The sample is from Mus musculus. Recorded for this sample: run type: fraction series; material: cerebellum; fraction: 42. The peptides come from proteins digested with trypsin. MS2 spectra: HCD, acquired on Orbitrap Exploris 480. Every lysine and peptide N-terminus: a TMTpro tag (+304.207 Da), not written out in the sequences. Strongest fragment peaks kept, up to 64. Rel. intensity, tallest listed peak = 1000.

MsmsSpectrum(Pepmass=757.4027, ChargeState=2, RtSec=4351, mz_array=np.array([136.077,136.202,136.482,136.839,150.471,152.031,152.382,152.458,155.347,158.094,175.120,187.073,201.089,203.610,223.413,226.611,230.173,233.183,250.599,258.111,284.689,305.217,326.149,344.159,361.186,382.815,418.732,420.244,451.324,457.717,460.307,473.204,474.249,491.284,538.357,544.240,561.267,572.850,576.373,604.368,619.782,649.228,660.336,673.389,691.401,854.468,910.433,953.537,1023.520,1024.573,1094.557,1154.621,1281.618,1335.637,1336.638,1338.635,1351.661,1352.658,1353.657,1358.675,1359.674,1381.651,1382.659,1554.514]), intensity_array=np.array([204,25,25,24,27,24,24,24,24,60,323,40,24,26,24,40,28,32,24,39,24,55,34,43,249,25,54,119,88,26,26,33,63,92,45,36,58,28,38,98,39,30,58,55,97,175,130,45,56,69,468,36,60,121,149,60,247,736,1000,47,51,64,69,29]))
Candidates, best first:
  DAISYVAEGER - 0.99
Mods: only the fixed ones
Formula: C59[13C]7H105N15[15N]2O23
Calculated mass: 1512.7745 Da
Matched intensity: 43%
Bond coverage: 9 of 10
From protein: Sodium/hydrogen exchanger 3 (Slc9a3, G3X939)
Position in protein: 537-547
Neutral mass: 1512.791 Da
What each peak is: 136.077 -> Y immonium, 158.094 -> y1-NH3, 175.120 -> y1, 187.073 -> EG internal, 201.089 -> AE internal, 258.111 -> AEG internal, 305.217 -> tag ion, 344.159 -> y3-NH3, 361.186 -> y3, 420.244 -> b1, 473.204 -> y4-NH3, 491.284 -> b2, 544.240 -> y5-NH3, 561.267 -> y5, 576.373 -> a3, 604.368 -> b3, 660.336 -> y6, 673.389 -> b4-H2O, 691.401 -> b4, 854.468 -> b5, 910.433 -> y8, 953.537 -> b6, 1023.520 -> y9, 1024.573 -> b7, 1094.557 -> y10